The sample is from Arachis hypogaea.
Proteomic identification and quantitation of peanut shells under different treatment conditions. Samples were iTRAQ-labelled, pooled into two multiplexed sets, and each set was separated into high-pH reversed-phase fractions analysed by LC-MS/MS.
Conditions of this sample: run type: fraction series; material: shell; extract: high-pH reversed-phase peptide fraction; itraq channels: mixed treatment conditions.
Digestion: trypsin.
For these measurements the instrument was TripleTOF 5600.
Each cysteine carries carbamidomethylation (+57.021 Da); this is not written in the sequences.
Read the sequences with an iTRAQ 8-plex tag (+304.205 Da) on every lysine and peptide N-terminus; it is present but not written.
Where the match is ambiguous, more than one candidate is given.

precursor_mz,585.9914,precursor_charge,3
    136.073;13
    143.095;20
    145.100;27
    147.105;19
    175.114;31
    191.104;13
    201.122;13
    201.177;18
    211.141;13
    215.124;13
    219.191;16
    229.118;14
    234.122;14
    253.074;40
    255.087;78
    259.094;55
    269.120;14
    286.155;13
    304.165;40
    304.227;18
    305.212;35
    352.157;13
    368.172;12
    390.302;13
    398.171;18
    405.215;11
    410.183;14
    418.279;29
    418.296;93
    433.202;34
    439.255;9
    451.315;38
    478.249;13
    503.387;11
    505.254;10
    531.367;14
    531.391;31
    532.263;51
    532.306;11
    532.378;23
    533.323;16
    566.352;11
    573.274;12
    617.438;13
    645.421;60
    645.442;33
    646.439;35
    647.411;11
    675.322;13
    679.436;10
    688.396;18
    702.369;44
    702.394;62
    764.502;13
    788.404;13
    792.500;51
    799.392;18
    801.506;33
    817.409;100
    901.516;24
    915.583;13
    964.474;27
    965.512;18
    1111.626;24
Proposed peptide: LLNFFDGLVEER
Match confidence: uncertain, 50%
Runners-up: LINFFDGLVEER, uncertain, 50%
The sequence fits with Ile and with Leu.
Observed mass: 1754.952 Da
Explained peaks under the best match: y2 +ER (304.165); y3 +E (433.202); y4 +V (532.263); y6 +GL (702.369); y7 +D (817.409); y8 +F (964.474); b1 +L (418.296); b2 +L (531.391); b3 +N (645.421); b4 +F (792.500); b7 +FDG (1111.626); y2-H2O (286.155); y7-H2O (799.392); a1 (390.302); a2 (503.387); a3 (617.438); a4 (764.502); whole tag (305.212)